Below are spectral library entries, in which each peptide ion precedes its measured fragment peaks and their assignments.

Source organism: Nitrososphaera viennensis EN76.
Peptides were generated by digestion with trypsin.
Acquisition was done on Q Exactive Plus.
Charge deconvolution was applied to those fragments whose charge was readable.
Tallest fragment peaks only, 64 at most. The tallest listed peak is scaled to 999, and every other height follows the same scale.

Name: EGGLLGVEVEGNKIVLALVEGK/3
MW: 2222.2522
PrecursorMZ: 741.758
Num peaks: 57
157.097 47 int(GV)
159.077 48 a_2
163.530 40
167.056 45
168.679 38
169.061 253 b_2-H2O
187.071 80 b_2
198.087 103
201.123 112 int(VE-CO)
204.134 378 y_2
213.158 47 int(IV)
215.139 50
223.505 47
223.527 108
226.082 61 b_3-H2O
228.135 84 int(GGL)
229.117 72 int(VE)
230.023 46
239.096 40
243.134 370
244.092 453 b_3
260.106 46
286.141 113 int(GVE)
292.702 40
299.061 680
311.171 900
315.167 309 y_3-H2O
329.181 408 a_4
333.176 185 y_3
339.167 658 b_4-H2O
357.178 124 b_4
359.025 229
385.208 45 int(GVEV)
399.227 44
415.035 106
432.245 174 y_4
442.270 56
452.252 234 b_5-H2O
509.273 169 b_6-H2O
545.329 83 y_5
569.222 49
616.364 252 y_6
668.705 43
678.234 45
729.449 121 y_7
772.544 43
799.966 113
828.517 177 y_8
848.992 53 y_16++
882.468 47
926.517 45
934.054 96 y_18++
934.543 266
941.608 124 y_9
1240.759 91 y_12
1369.780 82
1754.001 999 y_17
Estimated confidence: 99%